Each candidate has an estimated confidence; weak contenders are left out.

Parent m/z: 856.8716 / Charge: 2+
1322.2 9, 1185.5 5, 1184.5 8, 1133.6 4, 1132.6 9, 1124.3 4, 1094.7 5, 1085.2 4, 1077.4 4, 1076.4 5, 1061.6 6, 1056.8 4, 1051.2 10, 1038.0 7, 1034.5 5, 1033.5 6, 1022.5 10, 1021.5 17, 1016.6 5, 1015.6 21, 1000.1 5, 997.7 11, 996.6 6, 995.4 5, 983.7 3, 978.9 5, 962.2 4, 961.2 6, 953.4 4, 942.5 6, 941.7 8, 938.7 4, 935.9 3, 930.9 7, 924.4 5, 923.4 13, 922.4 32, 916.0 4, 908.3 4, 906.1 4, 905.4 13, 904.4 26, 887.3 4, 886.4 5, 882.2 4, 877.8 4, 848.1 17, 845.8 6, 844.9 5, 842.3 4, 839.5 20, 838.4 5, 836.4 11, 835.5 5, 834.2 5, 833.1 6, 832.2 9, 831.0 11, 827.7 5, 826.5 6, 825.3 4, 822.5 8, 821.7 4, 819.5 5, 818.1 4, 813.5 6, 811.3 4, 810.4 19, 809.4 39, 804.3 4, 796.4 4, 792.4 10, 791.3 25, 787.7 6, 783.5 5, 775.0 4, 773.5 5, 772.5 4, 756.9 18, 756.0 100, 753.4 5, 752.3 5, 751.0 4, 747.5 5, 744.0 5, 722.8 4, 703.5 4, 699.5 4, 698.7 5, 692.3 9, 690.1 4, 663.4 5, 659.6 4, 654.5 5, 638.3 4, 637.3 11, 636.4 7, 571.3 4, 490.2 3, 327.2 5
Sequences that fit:
- SDPNDYVIGDFGEER | 99%
Molecular formula: C73H105N19O29
Calculated mass: 1711.7326 Da
Error: -2.3 ppm
Matched intensity: 43%
Cleavages seen: 8 of 14
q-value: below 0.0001
Observed mass: 1711.729 Da
Annotation: 490.2: y4, 637.3: y5, 638.3: y5 13C, 692.3: b6, 752.3: y6, 756.0: y13++, 791.3: b7, 809.4: y7, 810.4: y7 13C, 848.1: precursor-H2O++, 886.4: b8-H2O, 887.3: b8-H2O 13C, 904.4: b8, 922.4: y8, 923.4: y8 13C, 1021.5: y9, 1022.5: y9 13C, 1076.4: b10, 1077.4: b10 13C, 1184.5: y10, 1185.5: y10 13C

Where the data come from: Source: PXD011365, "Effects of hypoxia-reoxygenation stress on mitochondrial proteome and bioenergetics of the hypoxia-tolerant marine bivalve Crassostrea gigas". Organism: Magallana gigas. The sample: material: gill mitochondria; extract: phosphoprotein-enriched mitochondrial proteins. Enzyme used for proteolysis: trypsin. Fragment m/z values are accurate only to about 0.5.